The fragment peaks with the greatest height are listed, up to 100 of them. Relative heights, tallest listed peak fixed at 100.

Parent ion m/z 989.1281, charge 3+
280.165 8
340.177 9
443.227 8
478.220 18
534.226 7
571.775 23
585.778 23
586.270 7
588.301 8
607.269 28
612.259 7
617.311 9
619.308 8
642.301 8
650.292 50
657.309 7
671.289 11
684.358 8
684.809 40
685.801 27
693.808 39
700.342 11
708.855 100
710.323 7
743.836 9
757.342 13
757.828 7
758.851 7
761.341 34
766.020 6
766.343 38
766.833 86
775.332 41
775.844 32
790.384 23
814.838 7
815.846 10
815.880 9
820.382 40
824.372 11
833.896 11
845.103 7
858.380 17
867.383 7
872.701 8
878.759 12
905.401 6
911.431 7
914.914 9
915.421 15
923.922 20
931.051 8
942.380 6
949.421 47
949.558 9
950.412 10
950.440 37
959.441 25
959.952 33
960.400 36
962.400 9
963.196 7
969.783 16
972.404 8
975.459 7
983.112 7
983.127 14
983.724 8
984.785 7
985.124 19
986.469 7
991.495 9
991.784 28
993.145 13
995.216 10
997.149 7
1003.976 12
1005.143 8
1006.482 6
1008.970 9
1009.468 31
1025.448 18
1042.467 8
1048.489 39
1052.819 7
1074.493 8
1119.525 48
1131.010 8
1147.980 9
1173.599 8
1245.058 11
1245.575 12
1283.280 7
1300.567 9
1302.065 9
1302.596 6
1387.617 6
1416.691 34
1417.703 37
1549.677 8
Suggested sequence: NTGAHFATC[Propionamide]PVESYPSIAVENVEDSTR
Reliability: 0.30
Neutral mass: 2964.362 Da
Annotation:
478.22	y4
607.27	y5
820.38	y7
949.42	y8
1048.49	y9
1119.53	y10
1416.69	y13
708.86	y13++
790.38	y14++
833.90	y15++
585.78	b11++
650.29	b12++
693.81	b13++
1549.68	b14
775.33	b14++
867.38	b16++
923.92	b17++
959.44	b18++
1008.97	b19++
700.34	y13-NH3++
1074.49	y19-H2O++
684.81	b13-H2O++
766.34	b14-H2O++
766.83	b14-NH3++
858.38	b16-H2O++
914.91	b17-H2O++
915.42	b17-NH3++
950.44	b18-H2O++
1387.62	b26-NH3++
983.13	prec-H2O+++
1417.70	y13 M+1

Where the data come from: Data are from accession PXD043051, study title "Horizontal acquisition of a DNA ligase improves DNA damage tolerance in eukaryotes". Sample origin: Adineta vaga. The protein sample was treated with trypsin for digestion. Instrument = timsTOF Pro.